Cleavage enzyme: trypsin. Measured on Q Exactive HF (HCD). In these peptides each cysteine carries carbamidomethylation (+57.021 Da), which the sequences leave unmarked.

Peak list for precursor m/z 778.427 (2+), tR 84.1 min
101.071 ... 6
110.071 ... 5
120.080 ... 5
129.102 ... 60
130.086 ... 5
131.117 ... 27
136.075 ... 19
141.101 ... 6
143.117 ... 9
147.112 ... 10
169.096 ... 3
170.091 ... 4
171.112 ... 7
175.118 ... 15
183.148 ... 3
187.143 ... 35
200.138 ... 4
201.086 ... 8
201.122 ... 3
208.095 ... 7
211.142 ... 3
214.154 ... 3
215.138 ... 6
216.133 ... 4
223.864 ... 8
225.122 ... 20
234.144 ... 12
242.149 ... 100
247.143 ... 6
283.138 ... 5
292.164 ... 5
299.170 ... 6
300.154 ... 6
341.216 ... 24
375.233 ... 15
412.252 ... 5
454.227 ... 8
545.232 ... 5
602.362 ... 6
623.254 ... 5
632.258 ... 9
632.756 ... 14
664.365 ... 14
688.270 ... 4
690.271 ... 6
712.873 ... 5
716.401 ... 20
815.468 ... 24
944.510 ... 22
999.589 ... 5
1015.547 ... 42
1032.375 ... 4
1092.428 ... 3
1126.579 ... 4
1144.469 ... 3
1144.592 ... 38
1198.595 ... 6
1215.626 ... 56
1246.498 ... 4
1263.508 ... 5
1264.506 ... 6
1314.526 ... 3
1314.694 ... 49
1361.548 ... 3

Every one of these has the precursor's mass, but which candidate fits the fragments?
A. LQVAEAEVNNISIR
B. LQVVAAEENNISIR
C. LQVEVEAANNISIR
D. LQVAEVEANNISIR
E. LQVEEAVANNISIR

A, that is, LQVAEAEVNNISIR. Series b and y, matched ions: 13 for A, 8 for B, 8 for C, 11 for D and 8 for E.

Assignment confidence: 99%
Fragment annotation: {"175.118": "y1", "375.233": "y3", "602.362": "y5", "716.401": "y6", "815.468": "y7", "944.510": "y8", "1015.547": "y9", "1144.592": "y10", "1215.626": "y11", "1314.694": "y12", "242.149": "b2", "341.216": "b3", "412.252": "b4", "1126.579": "y10-H2O", "1198.595": "y11-NH3", "712.873": "y13-H2O^2", "225.122": "b2-NH3", "214.154": "a2", "143.117": "int VA-CO", "171.112": "int VA", "201.086": "int AE", "201.122": "int IS", "299.170": "int QVA", "300.154": "int VAE", "101.071": "imm. Q"}